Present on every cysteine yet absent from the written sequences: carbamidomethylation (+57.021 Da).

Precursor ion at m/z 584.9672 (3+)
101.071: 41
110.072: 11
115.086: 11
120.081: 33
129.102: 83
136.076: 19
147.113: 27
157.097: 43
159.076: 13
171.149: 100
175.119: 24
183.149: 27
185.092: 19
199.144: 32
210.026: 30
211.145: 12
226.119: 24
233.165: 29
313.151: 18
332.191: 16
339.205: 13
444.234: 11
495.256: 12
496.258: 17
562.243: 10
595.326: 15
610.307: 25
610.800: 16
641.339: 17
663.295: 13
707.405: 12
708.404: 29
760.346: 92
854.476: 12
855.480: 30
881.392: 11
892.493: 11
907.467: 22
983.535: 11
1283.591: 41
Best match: QYHIVPIAAPTEEER
Chance of being right: 90%
Modified residues: none | Theoretical neutral mass: 1751.8842 Da | Explained intensity: 22% | Bonds covered: 5 of 14 | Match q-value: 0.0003 | Order not fixed by the main ion series: Q1-V5, P6-A9
Ions assigned:
101.071: 41 <a1>
110.072: 11 <imm. H>
115.086: 11 <none>
120.081: 33 <none>
129.102: 83 <none>
136.076: 19 <imm. Y>
147.113: 27 <none>
157.097: 43 <none>
159.076: 13 <none>
171.149: 100 <none>
175.119: 24 <y1>
183.149: 27 <none>
185.092: 19 <none>
199.144: 32 <none>
210.026: 30 <none>
211.145: 12 <none>
226.119: 24 <none>
233.165: 29 <none>
313.151: 18 <none>
332.191: 16 <none>
339.205: 13 <none>
444.234: 11 <none>
495.256: 12 <none>
496.258: 17 <none>
562.243: 10 <y4>
595.326: 15 <none>
610.307: 25 <none>
610.800: 16 <none>
641.339: 17 <b5>
663.295: 13 <y5>
707.405: 12 <none>
708.404: 29 <none>
760.346: 92 <y6>
854.476: 12 <none>
855.480: 30 <none>
881.392: 11 <none>
892.493: 11 <none>
907.467: 22 <none>
983.535: 11 <none>
1283.591: 41 <none>

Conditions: Proteins were cut into peptides with trypsin. The instrument was Orbitrap Fusion. These are deconvoluted peaks, so an ion of higher charge, the precursor included, can appear at its 1+ m/z.